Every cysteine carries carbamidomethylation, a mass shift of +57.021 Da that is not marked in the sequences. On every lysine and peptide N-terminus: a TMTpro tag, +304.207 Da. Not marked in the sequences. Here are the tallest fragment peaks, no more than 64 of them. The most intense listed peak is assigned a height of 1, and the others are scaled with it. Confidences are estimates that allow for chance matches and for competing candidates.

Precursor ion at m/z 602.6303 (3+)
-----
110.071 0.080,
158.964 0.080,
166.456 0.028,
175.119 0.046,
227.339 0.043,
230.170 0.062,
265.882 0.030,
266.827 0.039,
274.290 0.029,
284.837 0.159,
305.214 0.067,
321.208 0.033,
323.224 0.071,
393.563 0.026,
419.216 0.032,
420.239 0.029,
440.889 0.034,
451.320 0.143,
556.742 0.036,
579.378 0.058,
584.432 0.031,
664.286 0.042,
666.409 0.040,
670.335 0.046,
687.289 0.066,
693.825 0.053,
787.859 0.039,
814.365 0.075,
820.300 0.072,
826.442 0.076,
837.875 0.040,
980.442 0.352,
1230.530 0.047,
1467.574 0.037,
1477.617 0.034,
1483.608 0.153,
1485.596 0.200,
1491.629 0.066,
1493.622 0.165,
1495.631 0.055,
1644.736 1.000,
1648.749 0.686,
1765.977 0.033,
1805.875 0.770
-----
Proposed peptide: DRCEDCSGAK 0.99
Chemical formula: C59[13C]14H122N18[15N]4O26S2
Calculated monoisotopic mass: 1804.8693 Da
Share of listed intensity explained: 31%
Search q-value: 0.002
From protein: DnaJ (Hsp40) homolog, subfamily A, member 4 (Dnaja4, Q4QR73)
Location: 350-359
Organism: Rattus norvegicus
Measured neutral mass: 1804.869 Da
Residues the ladder does not order: C3-D5, G8-A9
Fragment matches: 305.214 -> cleaved tag, 420.239 -> b1, 451.320 -> y1, 579.378 -> y3, 666.409 -> y4, 693.825 -> y9^2, 826.442 -> y5, 980.442 -> b5, 1230.530 -> y8, 1805.875 -> p

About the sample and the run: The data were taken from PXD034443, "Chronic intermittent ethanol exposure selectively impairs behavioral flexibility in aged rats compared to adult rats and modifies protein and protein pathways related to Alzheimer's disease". The analysed material came from Rattus norvegicus. Experimental condition: material: hippocampus; time: aged (70 weeks old at start); tmt mix: ethanol gavage and water gavage rats; fraction: 15. The sample was digested using trypsin. Acquired on Q Exactive HF.